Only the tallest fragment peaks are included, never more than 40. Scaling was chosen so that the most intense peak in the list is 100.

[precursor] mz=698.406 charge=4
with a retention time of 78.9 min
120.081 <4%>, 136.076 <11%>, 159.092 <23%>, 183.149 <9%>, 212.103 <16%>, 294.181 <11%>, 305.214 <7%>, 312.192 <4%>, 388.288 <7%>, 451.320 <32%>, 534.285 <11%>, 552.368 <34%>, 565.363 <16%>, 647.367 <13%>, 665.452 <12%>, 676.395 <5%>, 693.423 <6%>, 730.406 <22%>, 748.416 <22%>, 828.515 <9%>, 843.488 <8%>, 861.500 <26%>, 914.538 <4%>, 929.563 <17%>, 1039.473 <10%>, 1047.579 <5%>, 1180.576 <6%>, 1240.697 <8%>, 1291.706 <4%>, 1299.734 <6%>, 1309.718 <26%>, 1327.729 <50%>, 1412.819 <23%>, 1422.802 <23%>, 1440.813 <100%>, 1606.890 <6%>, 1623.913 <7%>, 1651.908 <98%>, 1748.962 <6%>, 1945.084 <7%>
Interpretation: [+304.2071]-RTPAPSPQTSIPNPITYLTK[+304.2071]
ID confidence: 99%
Modifications: a TMTpro tag on the N-terminus and a TMTpro tag on K20
Calculated monoisotopic mass: 2789.5937 Da
Intensity explained: 71%
Backbone bonds with an ion: 11 of 19
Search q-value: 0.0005
Protein match: NADH dehydrogenase [ubiquinone] 1 beta subcomplex subunit 10 (Ndufb10, A6HCX0)
Taxon: Rattus norvegicus
Measured neutral mass: 2789.595 Da
Peak annotations:
y(1) +K[+304.2071] 451.32
y(2) +T 552.37
y(3) +L 665.45
y(4) +Y 828.52
y(5) +T 929.56
b(6) 914.54
b(9) +PQT 1240.70
b(10) +S 1327.73
b(11) +I 1440.81
b(13) +PN 1651.91
b(14) +P 1748.96
b(10)-18 1309.72
b(11)-18 1422.80
b(16)-18 1945.08
a(10) 1299.73
a(11) 1412.82
a(13) 1623.91
internal PN 212.10
internal PIT-18 294.18
internal PIT 312.19
immonium Y 136.08
cleaved tag 305.21

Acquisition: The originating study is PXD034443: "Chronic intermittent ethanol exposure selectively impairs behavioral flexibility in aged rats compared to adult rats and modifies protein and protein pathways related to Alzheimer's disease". The sample was obtained from Rattus norvegicus. Sample details: material: hippocampus; time: young adult (8 weeks old at start); tmt mix: ethanol gavage and water gavage rats; fraction: 19. The digesting enzyme was trypsin. The instrument in this experiment was Q Exactive HF.